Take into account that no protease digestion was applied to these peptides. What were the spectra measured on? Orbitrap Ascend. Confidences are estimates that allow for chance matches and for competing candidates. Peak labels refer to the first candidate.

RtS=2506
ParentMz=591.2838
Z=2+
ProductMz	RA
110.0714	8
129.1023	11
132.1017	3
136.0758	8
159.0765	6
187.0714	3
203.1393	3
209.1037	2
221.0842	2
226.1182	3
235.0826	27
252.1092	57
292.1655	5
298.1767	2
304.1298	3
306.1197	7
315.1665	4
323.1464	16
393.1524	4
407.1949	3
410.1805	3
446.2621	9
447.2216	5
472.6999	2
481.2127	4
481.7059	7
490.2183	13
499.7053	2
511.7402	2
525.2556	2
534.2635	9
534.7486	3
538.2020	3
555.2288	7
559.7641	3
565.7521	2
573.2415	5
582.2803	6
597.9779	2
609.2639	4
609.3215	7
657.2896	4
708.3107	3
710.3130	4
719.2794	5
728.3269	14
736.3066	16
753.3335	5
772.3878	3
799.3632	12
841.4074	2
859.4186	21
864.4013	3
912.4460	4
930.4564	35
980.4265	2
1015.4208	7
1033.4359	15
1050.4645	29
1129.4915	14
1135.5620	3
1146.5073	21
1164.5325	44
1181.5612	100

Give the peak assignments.
132.1017 [y1], 203.1393 [y2], 446.2621 [y4], 609.3215 [y5], 772.3878 [y6], 859.4186 [y7], 930.4564 [y8], 534.2635 [y9++], 252.1092 [b2], 323.1464 [b3], 410.1805 [b4], 573.2415 [b5], 736.3066 [b6], 864.4013 [b7], 490.2183 [b8++], 1050.4645 [b9], 841.4074 [y7-H2O], 912.4460 [y8-H2O], 525.2556 [y9-H2O++], 235.0826 [b2-NH3], 306.1197 [b3-NH3], 393.1524 [b4-NH3], 555.2288 [b5-H2O], 719.2794 [b6-NH3], 481.2127 [b8-H2O++], 481.7059 [b8-NH3++], 1033.4359 [b9-NH3], 708.3107 [a6], 582.2803 [precursor-H2O++], 1181.5612 [precursor], 159.0765 [AS internal], 187.0714 [DA internal], 209.1037 [HA internal], 292.1655 [YK internal], 315.1665 [KDA internal], 407.1949 [YKD internal], 110.0714 [imm(H)], 136.0758 [imm(Y)]

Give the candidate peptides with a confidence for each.
1. NHASYYKDAL [almost certain]

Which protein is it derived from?
26S proteasome non-ATPase regulatory subunit 13 (PSMD13, Q9UNM6), residues 168 to 177.

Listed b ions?
b2, b3, b4, b5, b6, b7, b8 and b9.

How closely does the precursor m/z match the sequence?
Compared with the calculated m/z (591.2829), the error amounts to +1.5 ppm.